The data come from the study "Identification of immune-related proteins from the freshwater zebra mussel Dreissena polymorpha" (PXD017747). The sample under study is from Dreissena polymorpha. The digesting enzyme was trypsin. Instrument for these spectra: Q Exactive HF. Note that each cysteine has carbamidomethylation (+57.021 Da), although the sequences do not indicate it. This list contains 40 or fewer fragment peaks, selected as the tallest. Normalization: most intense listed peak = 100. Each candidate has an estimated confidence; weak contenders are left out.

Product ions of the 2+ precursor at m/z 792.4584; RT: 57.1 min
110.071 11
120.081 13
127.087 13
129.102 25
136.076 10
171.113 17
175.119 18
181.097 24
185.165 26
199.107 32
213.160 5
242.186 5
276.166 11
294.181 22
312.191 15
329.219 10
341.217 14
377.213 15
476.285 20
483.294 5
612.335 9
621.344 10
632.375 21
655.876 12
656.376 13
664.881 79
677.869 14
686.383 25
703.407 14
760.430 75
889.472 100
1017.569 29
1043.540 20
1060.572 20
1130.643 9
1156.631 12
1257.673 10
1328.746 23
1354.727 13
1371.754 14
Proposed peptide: IVPTLK[Carbamyl]EGAGVVTTR
How sure: 0.85
PTMs: carbamylation on K6
Calculated mass: 1582.9043 Da
Share of listed intensity explained: 67%
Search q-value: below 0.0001
Protein: Acetyl-CoA hydrolase (DPMN_118906, A0A9D4JRH9)
Species: Dreissena polymorpha
Ion assignments:
110.071 11 ?
120.081 13 ?
127.087 13 ?
129.102 25 ?
136.076 10 ?
171.113 17 int PT-28
175.119 18 y(1)
181.097 24 int PT-18
185.165 26 a(2)
199.107 32 int PT
213.160 5 b(2)
242.186 5 ?
276.166 11 y(2)
294.181 22 int PTL-18
312.191 15 int PTL
329.219 10 ?
341.217 14 ?
377.213 15 y(3)
476.285 20 y(4)
483.294 5 int PTLK[Carbamyl]
612.335 9 int PTLK[Carbamyl]E
621.344 10 ?
632.375 21 y(6)
655.876 12 ?
656.376 13 ?
664.881 79 ?
677.869 14 y(13)-17^2+
686.383 25 y(13)^2+
703.407 14 y(7)
760.430 75 y(8)
889.472 100 y(9)
1017.569 29 ?
1043.540 20 y(10)-17
1060.572 20 y(10)
1130.643 9 ?
1156.631 12 y(11)-17
1257.673 10 y(12)-17
1328.746 23 ?
1354.727 13 y(13)-17
1371.754 14 y(13)